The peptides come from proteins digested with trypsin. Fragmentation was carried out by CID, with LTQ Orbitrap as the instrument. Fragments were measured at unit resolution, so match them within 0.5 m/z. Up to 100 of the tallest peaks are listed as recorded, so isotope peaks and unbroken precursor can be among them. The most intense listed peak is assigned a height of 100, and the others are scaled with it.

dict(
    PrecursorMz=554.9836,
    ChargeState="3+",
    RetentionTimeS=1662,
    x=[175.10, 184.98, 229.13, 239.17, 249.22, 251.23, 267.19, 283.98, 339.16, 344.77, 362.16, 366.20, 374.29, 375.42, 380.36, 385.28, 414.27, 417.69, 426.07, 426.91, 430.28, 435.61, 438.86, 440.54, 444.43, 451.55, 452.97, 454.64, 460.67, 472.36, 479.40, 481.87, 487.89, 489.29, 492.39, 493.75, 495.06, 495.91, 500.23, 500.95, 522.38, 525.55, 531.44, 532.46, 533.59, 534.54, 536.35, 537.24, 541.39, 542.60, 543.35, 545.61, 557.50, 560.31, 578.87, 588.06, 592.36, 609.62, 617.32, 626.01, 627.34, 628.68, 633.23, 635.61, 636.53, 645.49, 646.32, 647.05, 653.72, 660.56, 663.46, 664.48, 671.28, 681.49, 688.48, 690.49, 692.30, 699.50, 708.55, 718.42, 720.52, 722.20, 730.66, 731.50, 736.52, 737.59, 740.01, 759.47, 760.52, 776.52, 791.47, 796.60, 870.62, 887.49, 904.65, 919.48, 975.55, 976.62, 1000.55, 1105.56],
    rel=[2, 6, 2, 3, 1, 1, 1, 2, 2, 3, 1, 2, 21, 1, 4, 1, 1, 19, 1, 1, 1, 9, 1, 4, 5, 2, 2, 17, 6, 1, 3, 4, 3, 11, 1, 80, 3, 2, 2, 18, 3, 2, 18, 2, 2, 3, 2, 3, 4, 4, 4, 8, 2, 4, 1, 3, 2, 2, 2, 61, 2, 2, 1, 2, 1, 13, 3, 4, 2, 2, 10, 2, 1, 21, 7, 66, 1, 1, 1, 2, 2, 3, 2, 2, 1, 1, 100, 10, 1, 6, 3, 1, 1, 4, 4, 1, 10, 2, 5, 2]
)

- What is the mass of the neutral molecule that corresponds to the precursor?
  The expression (m/z − 1.00728) × 3 evaluates to 1661.929 Da.

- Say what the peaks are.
  y6++ at 344.77, y3+ at 374.29, y3+ isotope at 375.42, y11+++ at 417.69, y8-H2O++ or y8-NH3++ at 435.61, b13+++ or y12-H2O+++ at 454.64, y4+ at 489.29, y13+++ at 493.75, y9++ at 500.95, a5+ at 522.38, y14+++ at 531.44, y5+ at 560.31, b11++ at 588.06, y11++ at 626.01, b12++ or b6-H2O+ at 645.49, b6+ at 663.46, b6+ isotope at 664.48, y6+ at 688.48, y12++ at 690.49, y13++ at 740.01, y7+ at 759.47, y7+ isotope at 760.52, b7+ at 776.52, y8+ at 887.49, b8+ at 904.65, b9+ at 975.55, b9+ isotope at 976.62, y9+ at 1000.55

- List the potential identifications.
  ALVEHIIQAKADAQR
Assignment confidence: 99%

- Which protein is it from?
  Large ribosomal subunit protein eL19A (RPL19A, P0CX82), residues 137 to 151.